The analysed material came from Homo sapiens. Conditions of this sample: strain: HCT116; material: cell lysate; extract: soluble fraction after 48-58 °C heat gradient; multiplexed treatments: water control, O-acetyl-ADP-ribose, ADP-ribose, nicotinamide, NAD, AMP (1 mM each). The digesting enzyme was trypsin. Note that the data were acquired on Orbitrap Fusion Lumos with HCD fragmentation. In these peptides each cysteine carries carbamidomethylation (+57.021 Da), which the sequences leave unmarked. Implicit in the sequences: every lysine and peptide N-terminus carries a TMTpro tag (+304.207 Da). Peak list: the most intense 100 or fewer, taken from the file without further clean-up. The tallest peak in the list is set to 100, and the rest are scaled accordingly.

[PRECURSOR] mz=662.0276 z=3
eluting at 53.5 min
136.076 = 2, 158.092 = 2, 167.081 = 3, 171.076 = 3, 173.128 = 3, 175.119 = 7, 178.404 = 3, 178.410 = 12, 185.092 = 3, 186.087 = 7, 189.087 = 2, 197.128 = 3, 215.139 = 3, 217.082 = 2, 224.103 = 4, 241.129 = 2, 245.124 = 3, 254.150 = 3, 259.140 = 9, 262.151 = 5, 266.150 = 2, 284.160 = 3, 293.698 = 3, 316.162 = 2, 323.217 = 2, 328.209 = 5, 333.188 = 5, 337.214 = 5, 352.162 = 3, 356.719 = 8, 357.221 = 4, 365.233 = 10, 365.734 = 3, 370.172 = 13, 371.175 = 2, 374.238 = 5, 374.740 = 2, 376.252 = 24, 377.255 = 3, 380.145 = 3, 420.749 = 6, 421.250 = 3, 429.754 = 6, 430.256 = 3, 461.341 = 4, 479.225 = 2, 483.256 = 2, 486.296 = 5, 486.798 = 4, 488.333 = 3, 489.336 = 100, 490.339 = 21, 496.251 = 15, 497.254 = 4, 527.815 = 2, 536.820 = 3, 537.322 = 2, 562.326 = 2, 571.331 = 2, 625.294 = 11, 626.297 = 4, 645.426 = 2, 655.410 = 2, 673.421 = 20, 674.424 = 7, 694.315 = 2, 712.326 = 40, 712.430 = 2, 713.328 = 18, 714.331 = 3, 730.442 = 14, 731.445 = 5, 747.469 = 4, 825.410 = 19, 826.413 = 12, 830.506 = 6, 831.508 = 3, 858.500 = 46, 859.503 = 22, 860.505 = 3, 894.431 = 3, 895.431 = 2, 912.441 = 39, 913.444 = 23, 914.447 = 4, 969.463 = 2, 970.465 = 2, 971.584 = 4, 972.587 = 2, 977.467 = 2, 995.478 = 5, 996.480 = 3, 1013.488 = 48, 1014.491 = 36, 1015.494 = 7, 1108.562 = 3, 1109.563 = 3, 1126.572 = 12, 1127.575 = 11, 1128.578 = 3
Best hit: ALPSGQLTSLSEYASR
Certainty: almost certain
Not ruled out: none found
Modified residues: only the fixed ones
Formula: C80[13C]7H143N21[15N]2O29
Theoretical neutral mass: 1983.0598 Da
Error: +0.6 ppm
Explained intensity: 83%
Source protein: Heat shock protein 75 kDa, mitochondrial (TRAP1, Q12931)
Location: 474-489
Organism: Homo sapiens
Neutral mass: 1983.061 Da
Ion assignments:
mz,ion
136.08,immonium Y
158.09,y1-NH3
167.08,internal-PS-H2O
171.08,internal-TS-H2O
175.12,y1
185.09,internal-PS
186.09,internal-GQ
189.09,internal-TS
197.13,internal-LT-H2O
215.14,internal-LT
217.08,internal-SE
245.12,y2-NH3
262.15,y2
316.16,y3-NH3
333.19,y3
370.17,internal-PSGQ
371.18,internal-PSGQ 13C
376.25,b1
377.26,b1 13C
380.15,internal-SEY
461.34,a2
479.23,y4-NH3
483.26,internal-PSGQL
489.34,b2
490.34,b2 13C
496.25,y4
497.25,y4 13C
625.29,y5
626.30,y5 13C
645.43,a4
655.41,b4-H2O
673.42,b4
674.42,b4 13C
694.32,y6-H2O
712.33,y6
712.43,b5-H2O
713.33,y6 13C
714.33,y6 13C2
730.44,b5
731.45,b5 13C
825.41,y7
826.41,y7 13C
830.51,a6
831.51,a6 13C
858.50,b6
859.50,b6 13C
860.51,b6 13C2
894.43,y8-H2O
895.43,y8-H2O 13C
912.44,y8
913.44,y8 13C
914.45,y8 13C2
971.58,b7
972.59,b7 13C
995.48,y9-H2O
996.48,y9-H2O 13C
1013.49,y9
1014.49,y9 13C
1015.49,y9 13C2
1108.56,y10-H2O
1109.56,y10-H2O 13C
1126.57,y10
1127.58,y10 13C
1128.58,y10 13C2